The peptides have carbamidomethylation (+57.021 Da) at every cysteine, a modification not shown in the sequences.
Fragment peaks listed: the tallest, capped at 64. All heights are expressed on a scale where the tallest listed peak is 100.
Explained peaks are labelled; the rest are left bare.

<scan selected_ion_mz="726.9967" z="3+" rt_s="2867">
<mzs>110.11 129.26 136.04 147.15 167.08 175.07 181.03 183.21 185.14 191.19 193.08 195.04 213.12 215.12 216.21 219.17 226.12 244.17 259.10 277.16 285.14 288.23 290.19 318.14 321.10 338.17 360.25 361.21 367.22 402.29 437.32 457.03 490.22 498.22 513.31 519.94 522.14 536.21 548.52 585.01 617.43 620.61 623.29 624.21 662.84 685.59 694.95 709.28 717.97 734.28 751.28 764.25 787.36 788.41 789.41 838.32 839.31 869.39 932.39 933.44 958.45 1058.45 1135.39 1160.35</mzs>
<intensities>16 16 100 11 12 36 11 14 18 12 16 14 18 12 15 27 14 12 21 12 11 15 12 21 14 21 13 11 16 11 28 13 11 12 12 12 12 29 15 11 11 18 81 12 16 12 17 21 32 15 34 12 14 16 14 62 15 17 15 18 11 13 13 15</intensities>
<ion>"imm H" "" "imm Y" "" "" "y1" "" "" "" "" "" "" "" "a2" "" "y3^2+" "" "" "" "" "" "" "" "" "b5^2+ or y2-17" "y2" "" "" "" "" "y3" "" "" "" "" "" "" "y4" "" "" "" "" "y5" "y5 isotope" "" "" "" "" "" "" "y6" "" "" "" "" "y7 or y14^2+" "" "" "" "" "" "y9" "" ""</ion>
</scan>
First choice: ELM(+15.99)NHYTESGYSQSVVYR - secure
PTMs: oxidation on M3
Elemental formula: C94H139N25O33S
Monoisotopic mass: 2177.9688 Da
Precursor mass error: -0.2 ppm
Share of listed intensity explained: 40%
Backbone bonds with an ion: 7 of 17
Source protein: Uncharacterized protein (SPN3US_0025, G5DEB8)
Order not shown by the fragments: E1-S9, G10-S12

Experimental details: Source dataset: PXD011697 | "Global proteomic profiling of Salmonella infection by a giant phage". The specimen is from Salmonella phage SPN3US. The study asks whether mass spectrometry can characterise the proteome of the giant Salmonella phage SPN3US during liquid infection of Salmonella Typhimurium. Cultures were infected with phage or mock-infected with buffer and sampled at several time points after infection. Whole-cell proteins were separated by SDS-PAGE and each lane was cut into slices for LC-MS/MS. Recorded for this sample: material: cells; medium: M9CA medium with glucose. The protease here was trypsin. Spectra were acquired on Orbitrap Fusion Lumos. Low-resolution MS/MS; allow 0.5 m/z on fragment masses.